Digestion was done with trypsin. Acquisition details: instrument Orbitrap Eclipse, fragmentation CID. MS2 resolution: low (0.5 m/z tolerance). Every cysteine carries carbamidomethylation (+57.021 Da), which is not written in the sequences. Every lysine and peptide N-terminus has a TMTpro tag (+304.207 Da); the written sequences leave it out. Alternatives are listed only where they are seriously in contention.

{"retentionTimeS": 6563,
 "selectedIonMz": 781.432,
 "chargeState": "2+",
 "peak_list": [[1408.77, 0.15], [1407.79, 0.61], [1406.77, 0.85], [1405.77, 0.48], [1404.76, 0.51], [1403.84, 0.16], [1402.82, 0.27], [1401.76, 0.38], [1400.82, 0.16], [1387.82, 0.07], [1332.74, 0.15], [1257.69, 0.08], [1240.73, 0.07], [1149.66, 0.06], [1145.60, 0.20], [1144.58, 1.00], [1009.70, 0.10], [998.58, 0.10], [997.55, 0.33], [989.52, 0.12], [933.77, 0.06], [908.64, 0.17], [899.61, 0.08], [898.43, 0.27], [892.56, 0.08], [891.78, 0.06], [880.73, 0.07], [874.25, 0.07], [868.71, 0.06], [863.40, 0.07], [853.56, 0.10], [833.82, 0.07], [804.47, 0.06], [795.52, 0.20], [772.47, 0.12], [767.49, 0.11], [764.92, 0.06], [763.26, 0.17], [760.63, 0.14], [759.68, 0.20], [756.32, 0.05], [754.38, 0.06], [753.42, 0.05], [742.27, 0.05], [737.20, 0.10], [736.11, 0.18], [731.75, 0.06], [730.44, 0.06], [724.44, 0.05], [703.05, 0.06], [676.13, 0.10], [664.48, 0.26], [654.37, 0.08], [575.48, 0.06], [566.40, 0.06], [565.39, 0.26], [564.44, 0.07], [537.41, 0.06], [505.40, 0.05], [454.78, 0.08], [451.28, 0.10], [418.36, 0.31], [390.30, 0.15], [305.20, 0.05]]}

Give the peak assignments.
654.37: y5; 898.43: y7 +ML; 997.55: y8 +V; 1144.58: y9 +F; 418.36: b1 +L; 565.39: b2 +F; 664.48: b3 +V; 795.52: b4 +M; 908.64: b5 +L; 1009.70: b6 +T; 1240.73: b8 +CA; 1387.82: b9 +F; 305.20: y2-NH3; 390.30: a1; 537.41: a2; 767.49: y6 or a4; 772.47: p-H2O²⁺; 566.40: b2 isotope; 899.61: y7 isotope; 998.58: y8 isotope; 1145.60: y9 isotope

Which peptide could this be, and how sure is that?
LFVMLTCAFR - firm